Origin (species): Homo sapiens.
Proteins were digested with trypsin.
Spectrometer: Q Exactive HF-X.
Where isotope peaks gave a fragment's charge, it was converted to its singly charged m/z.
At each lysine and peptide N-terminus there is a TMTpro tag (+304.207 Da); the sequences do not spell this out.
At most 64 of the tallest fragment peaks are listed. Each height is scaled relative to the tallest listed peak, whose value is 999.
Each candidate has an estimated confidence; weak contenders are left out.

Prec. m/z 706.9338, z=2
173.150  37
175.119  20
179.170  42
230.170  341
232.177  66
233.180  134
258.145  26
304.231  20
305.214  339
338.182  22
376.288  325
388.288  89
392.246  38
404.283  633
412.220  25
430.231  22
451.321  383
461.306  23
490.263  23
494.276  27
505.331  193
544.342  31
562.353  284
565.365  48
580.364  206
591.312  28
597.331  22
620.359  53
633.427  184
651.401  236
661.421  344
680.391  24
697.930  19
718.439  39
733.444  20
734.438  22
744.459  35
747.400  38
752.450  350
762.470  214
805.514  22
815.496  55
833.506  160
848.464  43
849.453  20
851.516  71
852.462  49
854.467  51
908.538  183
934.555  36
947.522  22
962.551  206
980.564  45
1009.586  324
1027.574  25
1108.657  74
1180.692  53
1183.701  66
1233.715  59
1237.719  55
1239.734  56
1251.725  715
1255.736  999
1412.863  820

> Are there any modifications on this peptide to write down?
Negative.

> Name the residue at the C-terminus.
Lysine, i.e. K.

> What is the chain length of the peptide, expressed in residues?
Residue count: 8.

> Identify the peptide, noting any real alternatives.
VTGVTAEK, 0.99

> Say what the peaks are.
- int. TGV, 258.145
- tag ion, 305.214
- a1, 376.288
- b1, 404.283
- y1, 451.321
- b2, 505.331
- b3-H2O, 544.342
- b3, 562.353
- y2, 580.364
- a4, 633.427
- y3, 651.401
- b4, 661.421
- parent-H2O++, 697.930
- y4-H2O, 734.438
- b5-H2O, 744.459
- y4, 752.450
- b5, 762.470
- a6, 805.514
- b6-H2O, 815.496
- b6, 833.506
- y5, 851.516
- y6, 908.538
- a7, 934.555
- b7, 962.551
- y7, 1009.586
- parent, 1412.863

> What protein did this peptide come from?
Titin (TTN, Q8WZ42), residues 25738 to 25745.

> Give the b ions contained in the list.
b1, b2, b3, b4, b5, b6 and b7.

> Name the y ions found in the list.
y1, y2, y3, y4, y5, y6 and y7.

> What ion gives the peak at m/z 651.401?
m/z 651.401 is assigned as y3, that is, the last 3 residues (AEK), charge 1+.